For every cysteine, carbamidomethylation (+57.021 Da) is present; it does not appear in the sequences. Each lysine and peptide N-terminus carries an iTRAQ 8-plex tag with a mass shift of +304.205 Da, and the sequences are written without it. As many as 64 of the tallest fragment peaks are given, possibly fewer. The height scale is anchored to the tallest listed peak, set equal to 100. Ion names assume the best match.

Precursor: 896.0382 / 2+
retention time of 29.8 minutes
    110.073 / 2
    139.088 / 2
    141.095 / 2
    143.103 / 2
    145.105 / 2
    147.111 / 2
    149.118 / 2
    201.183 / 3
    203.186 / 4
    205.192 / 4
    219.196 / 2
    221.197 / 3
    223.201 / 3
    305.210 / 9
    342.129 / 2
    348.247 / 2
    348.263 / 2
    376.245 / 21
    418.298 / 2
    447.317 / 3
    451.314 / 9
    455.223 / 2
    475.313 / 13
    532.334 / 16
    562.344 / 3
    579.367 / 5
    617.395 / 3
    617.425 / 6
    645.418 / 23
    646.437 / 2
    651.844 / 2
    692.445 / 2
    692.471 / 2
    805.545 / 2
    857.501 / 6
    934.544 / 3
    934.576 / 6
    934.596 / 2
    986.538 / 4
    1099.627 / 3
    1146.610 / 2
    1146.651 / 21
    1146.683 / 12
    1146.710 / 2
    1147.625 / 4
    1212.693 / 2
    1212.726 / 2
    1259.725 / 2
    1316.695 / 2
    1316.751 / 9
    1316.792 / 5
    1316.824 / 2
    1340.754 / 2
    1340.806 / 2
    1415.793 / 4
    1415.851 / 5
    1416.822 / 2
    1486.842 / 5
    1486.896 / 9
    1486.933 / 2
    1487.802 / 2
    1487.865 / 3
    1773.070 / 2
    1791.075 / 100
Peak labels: tag ion = 305.210, internal PDE = 342.129, b(1) = 376.245, a(2) = 447.317, y(1) = 451.314, b(2) = 475.313, b(3) = 532.334, y(2)-NH3 = 562.344, y(2) = 579.367, a(4) = 617.425, b(4) = 645.418, y(3) = 692.471, y(4) = 805.545, b(6) = 857.501, y(5) = 934.596, b(7) = 986.538, b(8) = 1099.627, y(7) = 1146.683, b(9) = 1212.726, y(9) = 1316.792, b(10) = 1340.754, y(10) = 1415.851, prec = 1791.075
Possible peptides: {"AVGLPDELIQK": "99%"}
Modified residues: only the fixed ones
Intensity explained: 66%
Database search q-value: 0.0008
Neutral mass: 1790.062 Da

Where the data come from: The sample comes from Felis catus. The sample: time: 7 days post-infection. Proteins were subjected to digestion with trypsin. Analysis was carried out on TripleTOF 5600.